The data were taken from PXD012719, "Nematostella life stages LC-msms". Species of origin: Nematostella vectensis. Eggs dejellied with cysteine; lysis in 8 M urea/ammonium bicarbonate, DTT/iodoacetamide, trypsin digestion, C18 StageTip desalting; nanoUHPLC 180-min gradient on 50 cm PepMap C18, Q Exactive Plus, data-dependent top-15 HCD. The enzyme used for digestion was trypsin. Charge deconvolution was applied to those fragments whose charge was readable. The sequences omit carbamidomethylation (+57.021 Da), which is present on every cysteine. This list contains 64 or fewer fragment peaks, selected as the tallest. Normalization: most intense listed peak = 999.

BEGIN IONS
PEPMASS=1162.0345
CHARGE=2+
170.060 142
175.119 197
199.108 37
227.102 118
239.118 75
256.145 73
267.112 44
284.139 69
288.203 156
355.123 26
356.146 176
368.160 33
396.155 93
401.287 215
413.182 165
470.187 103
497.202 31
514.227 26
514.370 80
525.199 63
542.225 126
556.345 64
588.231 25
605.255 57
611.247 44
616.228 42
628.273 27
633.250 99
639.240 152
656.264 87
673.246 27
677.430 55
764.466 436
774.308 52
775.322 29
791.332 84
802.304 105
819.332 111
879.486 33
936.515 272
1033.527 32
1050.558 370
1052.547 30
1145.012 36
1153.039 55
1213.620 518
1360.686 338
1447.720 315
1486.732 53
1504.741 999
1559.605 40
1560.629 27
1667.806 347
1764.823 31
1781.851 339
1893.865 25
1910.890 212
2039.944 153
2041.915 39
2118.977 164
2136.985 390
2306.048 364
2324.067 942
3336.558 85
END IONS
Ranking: {"WPEENYGSFYNGDSYIILR": "99%"}
Mods: none; Formula: C108H147N25O33; Monoisotopic mass: 2322.0593 Da; Precursor error: -2.1 ppm; Intensity explained: 76%; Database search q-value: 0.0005; Source protein: Gelsolin-like domain-containing protein (NEMVEDRAFT_v1g243391, A7S7K4); Residues: 61-79; Protein's organism: Nematostella vectensis
Fragment annotation: 175.119 -> y1, 288.203 -> y2, 401.287 -> y3, 514.370 -> y4, 677.430 -> y5, 764.466 -> y6, 879.486 -> y7, 936.515 -> y8, 1050.558 -> y9, 1213.620 -> y10, 1360.686 -> y11, 1447.720 -> y12, 1504.741 -> y13, 1667.806 -> y14, 1781.851 -> y15, 1910.890 -> y16, 2039.944 -> y17, 2136.985 -> y18, 284.139 -> b2, 413.182 -> b3, 542.225 -> b4, 656.264 -> b5, 819.332 -> b6, 1559.605 -> b13, 1033.527 -> y9-NH3, 1486.732 -> y13-H2O, 1764.823 -> y15-NH3, 1893.865 -> y16-NH3, 2118.977 -> y18-H2O, 639.240 -> b5-NH3, 802.304 -> b6-NH3, 256.145 -> a2, 514.227 -> a4, 628.273 -> a5, 791.332 -> a6, 1153.039 -> p-H2O++, 199.108 -> internal-PE-CO, 227.102 -> internal-PE, 356.146 -> internal-PEE, 470.187 -> internal-PEEN, 633.250 -> internal-PEENY